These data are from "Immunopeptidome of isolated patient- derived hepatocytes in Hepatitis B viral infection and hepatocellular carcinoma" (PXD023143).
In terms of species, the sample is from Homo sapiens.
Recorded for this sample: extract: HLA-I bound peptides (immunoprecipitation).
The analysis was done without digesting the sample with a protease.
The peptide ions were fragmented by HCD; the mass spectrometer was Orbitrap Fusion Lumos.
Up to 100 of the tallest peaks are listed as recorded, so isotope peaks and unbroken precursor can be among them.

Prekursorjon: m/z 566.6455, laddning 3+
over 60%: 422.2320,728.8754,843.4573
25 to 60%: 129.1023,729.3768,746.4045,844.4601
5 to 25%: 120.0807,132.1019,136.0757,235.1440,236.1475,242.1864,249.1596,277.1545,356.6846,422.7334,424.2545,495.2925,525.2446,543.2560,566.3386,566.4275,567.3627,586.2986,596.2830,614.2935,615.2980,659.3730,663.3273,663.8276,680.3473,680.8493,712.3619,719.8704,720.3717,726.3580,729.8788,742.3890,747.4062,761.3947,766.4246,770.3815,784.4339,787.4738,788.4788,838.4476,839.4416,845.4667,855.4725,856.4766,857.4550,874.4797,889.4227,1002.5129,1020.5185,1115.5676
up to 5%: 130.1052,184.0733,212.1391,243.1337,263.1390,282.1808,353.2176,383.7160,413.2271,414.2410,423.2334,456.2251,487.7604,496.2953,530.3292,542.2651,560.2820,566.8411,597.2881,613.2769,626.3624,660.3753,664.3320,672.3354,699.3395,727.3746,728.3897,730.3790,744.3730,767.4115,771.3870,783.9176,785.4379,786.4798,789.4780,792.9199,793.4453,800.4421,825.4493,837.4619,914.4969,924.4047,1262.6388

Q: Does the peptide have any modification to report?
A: No modifications to list.

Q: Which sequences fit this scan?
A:
  LKPPFGGSAPSERLEL | 0.99

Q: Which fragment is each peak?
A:
132.1019 → y1
530.3292 → y4
659.3730 → y5
746.4045 → y6
843.4573 → y7
422.2320 → y7^2
914.4969 → y8
1115.5676 → y11
1262.6388 → y12
680.3473 → y13^2
728.8754 → y14^2
792.9199 → y15^2
242.1864 → b2
784.4339 → b8
855.4725 → b9
783.9176 → b15^2
243.1337 → y2-H2O
728.3897 → y6-H2O
825.4493 → y7-H2O
413.2271 → y7-H2O^2
719.8704 → y14-H2O^2
766.4246 → b8-H2O
767.4115 → b8-NH3
383.7160 → b8-H2O^2
837.4619 → b9-H2O
838.4476 → b9-NH3
456.2251 → internal-PPFGG
543.2560 → internal-PPFGGS
712.3619 → internal-PSERLE
120.0807 → F immonium
422.7334 → y7^2 M+1
423.2334 → y7^2 M+2
660.3753 → y5 M+1
680.8493 → y13^2 M+1
720.3717 → y14-H2O^2 M+1
729.3768 → y14^2 M+1
729.8788 → y14^2 M+2
730.3790 → y14^2 M+3
747.4062 → y6 M+1
785.4379 → b8 M+1
844.4601 → y7 M+1
845.4667 → y7 M+2
856.4766 → b9 M+1

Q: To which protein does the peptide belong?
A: Alpha-1B-glycoprotein (A1BG, P04217), residues 379 to 394.